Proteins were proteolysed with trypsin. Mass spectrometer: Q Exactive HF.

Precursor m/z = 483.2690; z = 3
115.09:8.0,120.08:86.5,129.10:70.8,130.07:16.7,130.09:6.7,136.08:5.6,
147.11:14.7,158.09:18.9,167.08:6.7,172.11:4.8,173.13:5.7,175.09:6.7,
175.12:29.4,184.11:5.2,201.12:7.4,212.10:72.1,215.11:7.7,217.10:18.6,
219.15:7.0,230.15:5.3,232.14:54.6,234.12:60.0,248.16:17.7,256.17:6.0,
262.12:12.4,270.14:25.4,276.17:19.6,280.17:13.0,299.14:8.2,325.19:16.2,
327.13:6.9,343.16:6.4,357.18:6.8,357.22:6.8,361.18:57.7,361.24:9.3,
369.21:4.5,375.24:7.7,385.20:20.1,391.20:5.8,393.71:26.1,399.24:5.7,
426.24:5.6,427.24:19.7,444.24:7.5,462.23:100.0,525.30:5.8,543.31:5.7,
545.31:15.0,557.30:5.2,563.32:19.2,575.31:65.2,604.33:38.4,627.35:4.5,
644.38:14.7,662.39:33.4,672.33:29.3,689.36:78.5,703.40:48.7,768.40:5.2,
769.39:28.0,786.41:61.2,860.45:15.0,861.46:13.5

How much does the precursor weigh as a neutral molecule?
Evaluating 3 × (m/z − 1.00728) gives 1446.785 Da.

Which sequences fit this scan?
FKVTSVPNLTEGR (98%)

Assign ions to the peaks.
462.23,y4
120.08,imm F
689.36,y6
212.10,internal-PN
575.31,y5
786.41,y7
361.18,y3
232.14,y2
662.39,b6
175.12,y1
672.33,y6-NH3
769.39,y7-NH3
393.71,y7(2+)
385.20,y7-NH3(2+)
276.17,b2
563.32,b5
158.09,y1-NH3
325.19,internal-PNL
545.31,b5-H2O
644.38,b6-H2O
375.24,b3
215.11,y2-NH3
201.12,internal-VT
357.22,b3-H2O
173.13,internal-VT-CO
426.24,internal-PNLT
184.11,internal-PN-CO
768.40,y7-H2O

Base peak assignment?
Peak m/z 462.23 -> y4: the last 4 residues (TEGR), charge 1+.